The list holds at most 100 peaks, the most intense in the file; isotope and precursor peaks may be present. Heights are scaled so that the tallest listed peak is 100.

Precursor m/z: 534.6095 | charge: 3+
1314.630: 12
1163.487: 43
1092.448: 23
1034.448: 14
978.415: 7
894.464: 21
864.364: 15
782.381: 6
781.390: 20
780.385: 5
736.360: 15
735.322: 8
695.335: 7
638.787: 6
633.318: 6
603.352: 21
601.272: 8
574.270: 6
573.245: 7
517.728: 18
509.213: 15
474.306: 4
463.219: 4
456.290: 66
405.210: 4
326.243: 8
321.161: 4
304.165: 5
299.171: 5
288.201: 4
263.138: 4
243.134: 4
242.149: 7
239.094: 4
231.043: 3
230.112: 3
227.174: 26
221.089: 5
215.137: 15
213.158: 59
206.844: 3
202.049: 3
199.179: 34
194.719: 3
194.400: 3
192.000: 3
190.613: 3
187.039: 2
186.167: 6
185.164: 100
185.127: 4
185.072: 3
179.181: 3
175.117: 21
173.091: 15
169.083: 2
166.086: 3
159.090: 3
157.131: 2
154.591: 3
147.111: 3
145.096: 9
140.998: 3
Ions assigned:
157.131,int. LA-CO
175.117,y1
185.127,int. LA
185.164,a2
186.167,a2 13C
199.179,int. IL-CO
213.158,b2
227.174,int. IL
288.201,y2
299.171,int. LAN
326.243,b3
456.290,y4
638.787,y9^2+
695.335,y10^2+
736.360,y11-NH3^2+
864.364,y5
978.415,y6
1092.448,y7
1163.487,y8
ID: LVILANNC(gsh)PALR (highly likely)
Precursor mass error: +0.1 ppm | Matched intensity: 60% | Protein's organism: Homo sapiens | Order not shown by the fragments: L1-V2, P9-A10

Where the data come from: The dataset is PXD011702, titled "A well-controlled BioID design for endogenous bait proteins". The sample was sourced from Homo sapiens. The sample: strain: HCT116; material: cells; treatment: doxorubicin and biotin; dose: doxorubicin 1 µM; biotin 50 µM; time: 24 h; medium: McCoy's 5A with dialyzed FBS; extract: streptavidin enrichment of biotinylated proteins. Cleavage enzyme: trypsin. The peptides were measured on Q Exactive. Processing: isotope clusters collapsed and converted to charge 1; other peaks left as measured.